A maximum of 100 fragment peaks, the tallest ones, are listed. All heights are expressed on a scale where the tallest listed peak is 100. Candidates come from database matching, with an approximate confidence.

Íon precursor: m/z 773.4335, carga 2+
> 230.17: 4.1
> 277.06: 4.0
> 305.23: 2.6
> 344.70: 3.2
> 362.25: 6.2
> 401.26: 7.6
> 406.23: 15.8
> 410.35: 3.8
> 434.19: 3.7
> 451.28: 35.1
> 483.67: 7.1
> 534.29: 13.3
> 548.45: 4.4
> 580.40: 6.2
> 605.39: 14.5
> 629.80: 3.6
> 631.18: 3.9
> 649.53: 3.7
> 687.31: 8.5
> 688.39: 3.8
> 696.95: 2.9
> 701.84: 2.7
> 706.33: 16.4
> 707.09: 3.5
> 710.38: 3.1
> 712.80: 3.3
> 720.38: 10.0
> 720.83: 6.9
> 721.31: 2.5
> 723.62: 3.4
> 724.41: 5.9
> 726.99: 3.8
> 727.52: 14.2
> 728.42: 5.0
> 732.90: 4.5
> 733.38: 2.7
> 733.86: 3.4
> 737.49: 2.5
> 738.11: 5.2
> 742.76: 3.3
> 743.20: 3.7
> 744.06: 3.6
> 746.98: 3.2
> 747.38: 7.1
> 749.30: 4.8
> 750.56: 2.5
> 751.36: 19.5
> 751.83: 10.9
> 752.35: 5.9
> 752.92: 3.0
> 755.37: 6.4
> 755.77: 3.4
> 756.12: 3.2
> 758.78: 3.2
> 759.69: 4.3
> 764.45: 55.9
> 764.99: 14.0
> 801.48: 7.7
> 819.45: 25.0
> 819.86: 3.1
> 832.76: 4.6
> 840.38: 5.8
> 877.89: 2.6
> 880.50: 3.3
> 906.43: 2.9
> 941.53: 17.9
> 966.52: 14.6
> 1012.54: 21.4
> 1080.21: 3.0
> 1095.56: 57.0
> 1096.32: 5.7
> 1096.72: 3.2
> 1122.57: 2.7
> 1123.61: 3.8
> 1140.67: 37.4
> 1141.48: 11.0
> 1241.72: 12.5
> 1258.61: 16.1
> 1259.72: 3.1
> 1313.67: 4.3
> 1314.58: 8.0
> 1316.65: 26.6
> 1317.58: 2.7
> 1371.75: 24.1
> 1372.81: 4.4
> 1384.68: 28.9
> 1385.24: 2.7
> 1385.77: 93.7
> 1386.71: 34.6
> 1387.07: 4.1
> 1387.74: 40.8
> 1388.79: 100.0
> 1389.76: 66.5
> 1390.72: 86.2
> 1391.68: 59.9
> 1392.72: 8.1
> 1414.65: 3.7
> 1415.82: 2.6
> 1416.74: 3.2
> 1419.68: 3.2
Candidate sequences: {"[+304.2071]-TQATIFEYIR": "about even, 50%", "[+304.2071]-TQATIFEYLR": "about even, 50%"}
I/L variants: identical fragment masses.
Ion assignments under the best match: 406.23: b(1) | 434.19: y(3)-NH3 | 451.28: y(3) | 534.29: b(2) | 580.40: y(4) | 605.39: b(3) | 706.33: b(4) | 710.38: y(5)-NH3 | 727.52: y(5) | 728.42: y(5) isotope | 764.45: parent-H2O(2+) | 801.48: b(5)-H2O | 819.45: b(5) | 840.38: y(6) | 941.53: y(7) | 966.52: b(6) | 1012.54: y(8) | 1095.56: b(7) | 1122.57: y(9)-H2O | 1123.61: y(9)-NH3 | 1140.67: y(9) | 1141.48: y(9) isotope | 1241.72: b(8)-NH3 | 1258.61: b(8) | 1259.72: b(8) isotope | 1371.75: b(9) | 1372.81: b(9) isotope

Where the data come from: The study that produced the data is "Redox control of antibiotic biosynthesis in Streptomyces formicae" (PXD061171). The sample derives from Streptomyces formicae. Sample conditions: material: whole-cell biomass; medium: SFM agar; time: 5 days growth. Cleaved with trypsin. The measurements used Orbitrap Eclipse as the mass spectrometer and CID for fragmentation. Fragment masses are of low resolution, good to about 0.5 m/z.